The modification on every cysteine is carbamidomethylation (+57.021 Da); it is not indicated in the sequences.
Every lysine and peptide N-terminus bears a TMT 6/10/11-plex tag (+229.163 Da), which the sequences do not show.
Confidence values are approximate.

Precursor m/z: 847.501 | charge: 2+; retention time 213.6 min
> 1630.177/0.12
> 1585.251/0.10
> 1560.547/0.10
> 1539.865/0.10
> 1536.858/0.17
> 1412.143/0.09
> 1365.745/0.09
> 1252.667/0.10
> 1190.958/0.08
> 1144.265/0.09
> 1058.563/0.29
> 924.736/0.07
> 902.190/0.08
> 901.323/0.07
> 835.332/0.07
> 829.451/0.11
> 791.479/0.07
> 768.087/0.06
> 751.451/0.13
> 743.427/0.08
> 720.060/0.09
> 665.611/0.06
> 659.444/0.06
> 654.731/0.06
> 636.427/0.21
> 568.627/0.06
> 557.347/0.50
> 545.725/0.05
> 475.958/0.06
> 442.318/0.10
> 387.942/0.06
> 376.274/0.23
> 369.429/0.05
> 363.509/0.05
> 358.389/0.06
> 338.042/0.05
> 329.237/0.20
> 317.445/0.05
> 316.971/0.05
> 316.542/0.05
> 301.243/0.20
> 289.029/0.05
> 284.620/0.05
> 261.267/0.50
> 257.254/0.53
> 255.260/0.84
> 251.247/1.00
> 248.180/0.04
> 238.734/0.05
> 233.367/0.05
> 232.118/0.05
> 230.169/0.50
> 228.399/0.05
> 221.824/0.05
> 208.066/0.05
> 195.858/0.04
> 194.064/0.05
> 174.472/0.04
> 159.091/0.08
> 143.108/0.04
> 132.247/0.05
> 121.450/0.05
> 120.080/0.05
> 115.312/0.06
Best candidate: VIDWSIDFLK
Chance of being right: 0.99
Alternative assignments: none close
Modifications: only the fixed ones | Taxon: Mytilus galloprovincialis | Order not shown by the fragments: S5-I6, F8-L9
Peaks accounted for:
  120.080 immonium F
  159.091 immonium W
  230.169 whole tag
  301.243 a1
  329.237 b1
  376.274 y1
  442.318 b2
  557.347 b3
  636.427 y3
  743.427 b4
  751.451 y4
  1058.563 b7
  1252.667 y8
  1365.745 y9

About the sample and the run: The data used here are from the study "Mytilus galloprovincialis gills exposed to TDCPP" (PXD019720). Derived from Mytilus galloprovincialis. Sample conditions: run type: fraction series; material: gills; mixed conditions: control, solvent control (acetone) and TDCPP 10 µg/L at 7 and 28 days; extract: high pH reversed-phase peptide fraction; fraction: fraction 7. Protease used: trypsin. Note that the instrument was LTQ Orbitrap Elite.